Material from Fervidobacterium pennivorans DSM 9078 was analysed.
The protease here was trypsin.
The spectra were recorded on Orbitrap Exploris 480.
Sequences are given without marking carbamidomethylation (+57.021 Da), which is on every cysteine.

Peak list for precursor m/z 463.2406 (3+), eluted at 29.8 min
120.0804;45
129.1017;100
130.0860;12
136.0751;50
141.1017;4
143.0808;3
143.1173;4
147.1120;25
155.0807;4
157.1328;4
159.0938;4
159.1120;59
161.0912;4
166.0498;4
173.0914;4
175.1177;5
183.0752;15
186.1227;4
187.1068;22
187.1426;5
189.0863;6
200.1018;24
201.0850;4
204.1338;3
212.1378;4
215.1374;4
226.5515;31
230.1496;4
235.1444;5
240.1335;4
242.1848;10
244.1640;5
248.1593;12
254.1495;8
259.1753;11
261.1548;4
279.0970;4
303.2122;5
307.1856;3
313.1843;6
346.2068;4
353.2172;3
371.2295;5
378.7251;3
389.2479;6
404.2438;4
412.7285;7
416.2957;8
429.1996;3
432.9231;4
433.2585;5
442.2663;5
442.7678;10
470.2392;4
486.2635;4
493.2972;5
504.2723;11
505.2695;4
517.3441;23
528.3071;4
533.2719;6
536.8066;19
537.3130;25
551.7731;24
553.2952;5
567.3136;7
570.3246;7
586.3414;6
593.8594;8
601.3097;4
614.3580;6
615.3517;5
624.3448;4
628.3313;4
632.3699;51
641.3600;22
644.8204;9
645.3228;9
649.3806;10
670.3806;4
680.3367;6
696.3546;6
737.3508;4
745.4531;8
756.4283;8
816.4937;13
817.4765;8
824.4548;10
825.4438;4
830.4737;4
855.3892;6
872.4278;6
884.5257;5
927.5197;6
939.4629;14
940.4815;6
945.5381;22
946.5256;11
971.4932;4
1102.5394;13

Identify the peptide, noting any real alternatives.
VSVYDKEYGVTK
Confidence in the match: high, 99%

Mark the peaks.
y1 (147.11), y2 (248.16), y4 (404.24), y5 (567.31), y6 (696.35), y7 (824.45), y7(2+) (412.73), y8 (939.46), y8(2+) (470.24), y9 (1102.54), y9(2+) (551.77), y10(2+) (601.31), y11(2+) (644.82), b2 (187.11), y1-H2O (129.10), y1-NH3 (130.09), y2-H2O (230.15), a2 (159.11), immonium Y (136.08), y11(2+)+i (645.32)
Further peaks fit a co-eluting peptide: AQLKEAIDTIRK, charge 3, m/z 462.61; its peaks: b2 (200.10), y2 (303.21), b3 (313.18), y3 (416.30), y4 (517.34), b5 (570.32), y5 (632.37), b6 (641.36), y6 (745.45), y7 (816.49), y8 (945.54)